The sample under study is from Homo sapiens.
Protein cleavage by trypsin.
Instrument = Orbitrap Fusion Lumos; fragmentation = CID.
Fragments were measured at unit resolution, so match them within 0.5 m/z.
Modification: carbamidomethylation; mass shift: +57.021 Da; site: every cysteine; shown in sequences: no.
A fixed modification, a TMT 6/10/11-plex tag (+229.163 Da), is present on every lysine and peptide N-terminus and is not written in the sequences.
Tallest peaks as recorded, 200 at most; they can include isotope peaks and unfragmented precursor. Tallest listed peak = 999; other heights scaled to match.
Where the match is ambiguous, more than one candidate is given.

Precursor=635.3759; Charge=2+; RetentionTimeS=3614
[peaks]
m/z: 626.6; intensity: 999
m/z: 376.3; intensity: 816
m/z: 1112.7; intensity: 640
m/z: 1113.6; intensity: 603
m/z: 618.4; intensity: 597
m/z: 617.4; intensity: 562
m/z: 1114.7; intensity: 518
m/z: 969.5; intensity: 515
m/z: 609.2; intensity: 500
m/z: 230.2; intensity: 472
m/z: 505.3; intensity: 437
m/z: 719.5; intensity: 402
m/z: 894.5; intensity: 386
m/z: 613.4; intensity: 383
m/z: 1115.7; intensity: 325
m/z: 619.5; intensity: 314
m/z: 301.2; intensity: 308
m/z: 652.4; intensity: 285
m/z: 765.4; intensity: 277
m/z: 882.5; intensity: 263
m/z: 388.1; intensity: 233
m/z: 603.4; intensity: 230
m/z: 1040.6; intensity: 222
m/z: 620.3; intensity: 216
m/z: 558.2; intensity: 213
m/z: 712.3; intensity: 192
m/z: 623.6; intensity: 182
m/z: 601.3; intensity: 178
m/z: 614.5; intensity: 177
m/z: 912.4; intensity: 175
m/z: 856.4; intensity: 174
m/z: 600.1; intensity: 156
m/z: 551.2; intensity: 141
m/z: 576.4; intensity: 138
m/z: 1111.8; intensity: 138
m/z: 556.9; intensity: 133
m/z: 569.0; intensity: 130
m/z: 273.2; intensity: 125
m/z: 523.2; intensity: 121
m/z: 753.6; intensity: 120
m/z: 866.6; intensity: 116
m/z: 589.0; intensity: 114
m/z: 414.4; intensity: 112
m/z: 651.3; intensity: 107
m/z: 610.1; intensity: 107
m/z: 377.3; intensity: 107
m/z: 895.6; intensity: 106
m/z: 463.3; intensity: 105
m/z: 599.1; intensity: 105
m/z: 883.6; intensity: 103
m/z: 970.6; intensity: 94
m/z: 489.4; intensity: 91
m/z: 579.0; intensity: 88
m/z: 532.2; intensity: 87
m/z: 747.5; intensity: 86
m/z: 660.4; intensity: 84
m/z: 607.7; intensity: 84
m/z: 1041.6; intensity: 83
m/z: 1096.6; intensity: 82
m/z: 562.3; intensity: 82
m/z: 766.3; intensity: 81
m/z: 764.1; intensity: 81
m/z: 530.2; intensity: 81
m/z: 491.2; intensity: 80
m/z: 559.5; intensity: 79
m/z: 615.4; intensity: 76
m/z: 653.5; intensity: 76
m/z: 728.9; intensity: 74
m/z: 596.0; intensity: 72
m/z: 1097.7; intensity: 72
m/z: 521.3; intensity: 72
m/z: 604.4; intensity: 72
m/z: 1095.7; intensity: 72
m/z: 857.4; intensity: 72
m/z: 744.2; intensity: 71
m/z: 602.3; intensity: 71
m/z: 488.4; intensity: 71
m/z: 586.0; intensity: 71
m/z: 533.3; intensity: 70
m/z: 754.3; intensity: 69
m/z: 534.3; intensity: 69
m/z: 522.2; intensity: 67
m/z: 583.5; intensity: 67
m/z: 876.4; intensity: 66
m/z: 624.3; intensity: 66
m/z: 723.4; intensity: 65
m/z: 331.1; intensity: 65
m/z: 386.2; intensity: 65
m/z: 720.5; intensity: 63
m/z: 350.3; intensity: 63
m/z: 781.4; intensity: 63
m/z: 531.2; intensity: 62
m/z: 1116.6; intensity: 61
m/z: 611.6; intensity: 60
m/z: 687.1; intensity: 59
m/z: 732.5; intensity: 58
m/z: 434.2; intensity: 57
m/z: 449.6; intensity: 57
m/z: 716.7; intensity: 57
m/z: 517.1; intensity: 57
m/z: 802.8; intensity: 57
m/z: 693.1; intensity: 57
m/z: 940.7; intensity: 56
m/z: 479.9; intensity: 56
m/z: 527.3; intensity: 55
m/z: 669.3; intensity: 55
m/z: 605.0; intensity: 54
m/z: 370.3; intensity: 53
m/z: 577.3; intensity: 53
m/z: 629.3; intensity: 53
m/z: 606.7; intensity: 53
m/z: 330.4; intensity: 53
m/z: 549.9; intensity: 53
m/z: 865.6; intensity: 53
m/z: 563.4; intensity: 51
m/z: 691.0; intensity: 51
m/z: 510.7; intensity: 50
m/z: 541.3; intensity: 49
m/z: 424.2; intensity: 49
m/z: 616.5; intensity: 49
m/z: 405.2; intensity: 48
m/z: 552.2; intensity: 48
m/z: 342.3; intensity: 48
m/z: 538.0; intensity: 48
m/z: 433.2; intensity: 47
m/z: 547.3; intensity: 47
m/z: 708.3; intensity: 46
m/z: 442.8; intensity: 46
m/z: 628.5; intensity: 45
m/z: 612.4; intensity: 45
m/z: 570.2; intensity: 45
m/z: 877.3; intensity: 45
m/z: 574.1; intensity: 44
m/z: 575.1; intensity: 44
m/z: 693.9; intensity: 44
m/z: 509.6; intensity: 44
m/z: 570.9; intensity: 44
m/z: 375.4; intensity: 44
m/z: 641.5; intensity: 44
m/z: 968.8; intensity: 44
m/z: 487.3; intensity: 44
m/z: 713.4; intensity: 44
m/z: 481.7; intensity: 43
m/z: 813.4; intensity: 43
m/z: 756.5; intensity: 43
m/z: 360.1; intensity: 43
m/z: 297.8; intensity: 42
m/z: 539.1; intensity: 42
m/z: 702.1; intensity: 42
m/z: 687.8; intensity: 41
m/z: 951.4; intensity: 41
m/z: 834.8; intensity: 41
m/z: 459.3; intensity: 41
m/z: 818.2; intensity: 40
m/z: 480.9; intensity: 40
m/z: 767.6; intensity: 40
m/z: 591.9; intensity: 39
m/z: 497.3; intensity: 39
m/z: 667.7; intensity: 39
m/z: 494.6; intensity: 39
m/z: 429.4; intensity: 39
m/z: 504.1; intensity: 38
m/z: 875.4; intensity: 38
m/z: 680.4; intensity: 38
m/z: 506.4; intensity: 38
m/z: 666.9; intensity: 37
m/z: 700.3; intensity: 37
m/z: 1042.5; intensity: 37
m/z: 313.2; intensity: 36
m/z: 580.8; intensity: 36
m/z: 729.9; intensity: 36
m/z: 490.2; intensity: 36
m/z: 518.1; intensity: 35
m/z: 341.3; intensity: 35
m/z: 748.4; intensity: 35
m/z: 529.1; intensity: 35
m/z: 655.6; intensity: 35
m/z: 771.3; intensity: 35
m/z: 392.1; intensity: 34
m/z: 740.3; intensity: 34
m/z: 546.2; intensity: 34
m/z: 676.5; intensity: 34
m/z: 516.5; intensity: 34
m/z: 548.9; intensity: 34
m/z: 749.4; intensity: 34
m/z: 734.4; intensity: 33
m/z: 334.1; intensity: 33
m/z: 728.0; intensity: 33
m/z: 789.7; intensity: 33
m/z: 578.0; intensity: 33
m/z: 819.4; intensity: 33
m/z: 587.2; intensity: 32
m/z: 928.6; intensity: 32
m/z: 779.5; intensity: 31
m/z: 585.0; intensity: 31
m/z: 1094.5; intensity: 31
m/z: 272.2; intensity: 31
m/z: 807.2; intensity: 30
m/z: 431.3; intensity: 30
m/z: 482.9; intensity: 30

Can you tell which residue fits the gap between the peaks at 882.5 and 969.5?
The spacing comes out at 87.0. That corresponds to serine (S), residue mass 87.0.

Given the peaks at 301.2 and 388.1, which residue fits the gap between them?
The gap is 86.9, which matches serine (S), residue mass 87.0.

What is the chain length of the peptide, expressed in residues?
The peptide has 7 residues.

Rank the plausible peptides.
ASYTLEK
Certainty: very strong
Alternative assignments: none found

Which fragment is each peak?
precursor-H2O++	626.6
y1	376.3
y3	618.4
y6	969.5
y2	505.3
y4	719.5
b6	894.5
y3 13C	619.5
b1	301.2
b4	652.4
b5	765.4
y5	882.5
b2	388.1
b3	551.2
a1	273.2
a3	523.2
y1 13C	377.3
b6 13C	895.6
y5 13C	883.6
y6 13C	970.6
b5-H2O	747.5
b5 13C	766.3
b4 13C	653.5
y4 13C	720.5
b2-H2O	370.3
b3 13C	552.2
y2 13C	506.4
b5-H2O 13C	748.4

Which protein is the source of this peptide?
Trophinin (TRO, Q12816), residues 489 to 495.

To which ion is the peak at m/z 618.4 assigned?
The peak at m/z 618.4 is the ion y3, which here means the last 3 residues (LEK), charge 1+.

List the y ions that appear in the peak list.
y1, y2, y3, y4, y5 and y6.

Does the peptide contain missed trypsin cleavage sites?
None were missed.